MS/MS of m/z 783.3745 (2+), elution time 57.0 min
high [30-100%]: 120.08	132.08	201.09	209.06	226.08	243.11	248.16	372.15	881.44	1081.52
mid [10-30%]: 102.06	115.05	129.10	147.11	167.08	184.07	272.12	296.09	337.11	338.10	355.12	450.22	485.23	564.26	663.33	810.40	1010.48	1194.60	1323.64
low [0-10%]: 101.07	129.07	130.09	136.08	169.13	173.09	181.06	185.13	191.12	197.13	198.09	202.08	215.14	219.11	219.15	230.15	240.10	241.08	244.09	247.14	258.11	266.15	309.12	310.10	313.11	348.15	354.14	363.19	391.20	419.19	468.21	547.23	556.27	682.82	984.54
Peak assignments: b2 243.11; b3 372.15; b2-NH3 226.08; y10 1081.52; y2 248.16; internal AE 201.09; immonium F 120.08; y8 881.44; y5 564.26; y7 810.40; y9 1010.48; b3-NH3 355.12; y11 1194.60; internal AEA 272.12; y12 1323.64; y6 663.33; b4 485.23; y1-H2O 129.10; y4 450.22; y1 147.11; internal NS-H2O 184.07; immonium E 102.06; y1-NH3 130.09; internal AF 219.11; internal AE-CO 173.09; internal AF-CO 191.12; y3 363.19; b4-NH3 468.21; internal FV-CO 219.15; y2-H2O 230.15; internal QE 258.11; internal NS 202.08; b5 556.27; internal AEAF 419.19; internal IA 185.13; internal EAF 348.15; internal QE-H2O 240.10; immonium Q 101.07; y5-NH3 547.23; b3-H2O 354.14; internal FV 247.14
Best hit: NQEIAEAFVNSDTK - 99%
Modifications: none
Chemical formula: C66H104N18O26
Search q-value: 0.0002
Protein match: Bm2762, isoform a (bma-ssb-1, A0A0K0J7C2)
Protein's organism: Brugia malayi
Order not fixed by the main ion series: N1-Q2

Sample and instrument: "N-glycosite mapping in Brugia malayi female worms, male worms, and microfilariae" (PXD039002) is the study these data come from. Sample from Brugia malayi. Recorded for this sample: material: microfilariae; time: microfilariae; treatment: PNGase F deglycosylation in 18O water; extract: total tryptic peptides (no enrichment). The proteins underwent trypsin digestion. Acquired on Q Exactive with HCD.